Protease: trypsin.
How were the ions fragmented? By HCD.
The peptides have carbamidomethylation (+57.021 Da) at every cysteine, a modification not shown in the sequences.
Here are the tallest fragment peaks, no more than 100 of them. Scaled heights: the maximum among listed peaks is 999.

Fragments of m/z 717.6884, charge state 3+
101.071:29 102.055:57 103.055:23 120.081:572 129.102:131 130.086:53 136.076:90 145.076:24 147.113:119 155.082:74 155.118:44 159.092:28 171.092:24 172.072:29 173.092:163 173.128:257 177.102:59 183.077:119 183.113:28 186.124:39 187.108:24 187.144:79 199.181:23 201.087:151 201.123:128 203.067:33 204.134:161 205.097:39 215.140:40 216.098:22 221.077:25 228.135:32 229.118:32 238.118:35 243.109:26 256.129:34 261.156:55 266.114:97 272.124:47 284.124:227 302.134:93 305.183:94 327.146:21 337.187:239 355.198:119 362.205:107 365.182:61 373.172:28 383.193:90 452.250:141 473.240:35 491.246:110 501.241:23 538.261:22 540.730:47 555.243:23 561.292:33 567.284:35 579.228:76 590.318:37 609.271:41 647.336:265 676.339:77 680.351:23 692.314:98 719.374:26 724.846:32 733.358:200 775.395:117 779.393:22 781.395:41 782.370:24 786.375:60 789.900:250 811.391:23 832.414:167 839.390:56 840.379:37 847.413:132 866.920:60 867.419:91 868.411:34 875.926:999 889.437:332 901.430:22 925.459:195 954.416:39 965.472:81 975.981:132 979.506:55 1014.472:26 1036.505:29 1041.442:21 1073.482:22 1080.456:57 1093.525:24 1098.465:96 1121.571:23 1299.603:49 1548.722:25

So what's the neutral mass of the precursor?
2150.043 Da, where the mass equals 3 times (m/z − 1.00728).

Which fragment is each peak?
102.06 = a1 | 120.08 = imm F | 129.10 = y1-H2O | 130.09 = y1-NH3 | 147.11 = y1 | 155.08 = internal PG | 173.09 = a2 | 173.13 = internal TV-CO | 183.08 = b2-H2O | 183.11 = internal TV-H2O | 186.12 = y2-H2O | 187.11 = y2-NH3 | 201.09 = b2 | 201.12 = internal TV | 204.13 = y2 | 216.10 = internal NT | 228.14 = internal IN | 229.12 = internal DI | 272.12 = internal VGD | 284.12 = b3-H2O | 302.13 = b3 | 305.18 = y3 | 373.17 = internal TVGD | 383.19 = b4-H2O | 452.25 = y4 | 501.24 = internal NTER | 555.24 = b6-H2O | 561.29 = y10^2 | 676.34 = y12^2 | 724.85 = y13-NH3^2 | 733.36 = y13^2 | 781.40 = y14-NH3^2 | 782.37 = b8-H2O | 789.90 = y14^2 | 847.41 = y15^2 | 866.92 = y16-H2O^2 | 867.42 = y16-NH3^2 | 875.93 = y16^2 | 901.43 = b9 | 925.46 = y17^2 | 965.47 = y9 | 975.98 = y18^2 | 1121.57 = y10

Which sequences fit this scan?
#1 Q[+0.9840]ATVGDINTERPGMLDFTGK (99%)

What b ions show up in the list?
b2, b3 and b9.